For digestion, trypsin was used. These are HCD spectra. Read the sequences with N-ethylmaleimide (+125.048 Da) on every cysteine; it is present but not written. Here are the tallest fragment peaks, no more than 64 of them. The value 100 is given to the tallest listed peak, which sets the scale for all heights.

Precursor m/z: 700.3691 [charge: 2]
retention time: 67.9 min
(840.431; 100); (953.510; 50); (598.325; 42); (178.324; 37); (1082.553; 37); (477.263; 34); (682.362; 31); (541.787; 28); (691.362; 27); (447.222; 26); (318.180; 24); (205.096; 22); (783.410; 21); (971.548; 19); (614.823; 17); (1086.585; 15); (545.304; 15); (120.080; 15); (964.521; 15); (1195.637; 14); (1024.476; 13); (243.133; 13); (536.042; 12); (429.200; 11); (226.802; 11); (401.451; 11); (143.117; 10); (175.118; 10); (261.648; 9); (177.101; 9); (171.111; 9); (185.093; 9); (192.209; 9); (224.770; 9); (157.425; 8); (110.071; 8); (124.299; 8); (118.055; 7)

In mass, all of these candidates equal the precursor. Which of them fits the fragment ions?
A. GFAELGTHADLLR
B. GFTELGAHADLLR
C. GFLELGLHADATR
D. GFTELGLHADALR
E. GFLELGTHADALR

E fits best.

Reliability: 0.99
Ions assigned: 110.071 immonium H, 120.080 immonium F, 143.117 int LG-CO, 171.111 int LG, 175.118 y1, 177.101 a2, 205.096 b2, 243.133 int LE, 318.180 b3, 447.222 b4, 477.263 y9++, 541.787 y10++, 545.304 y5, 598.325 y11++, 682.362 y6, 691.362 precursor-H2O++, 783.410 y7, 840.431 y8, 953.510 y9, 1082.553 y10, 1195.637 y11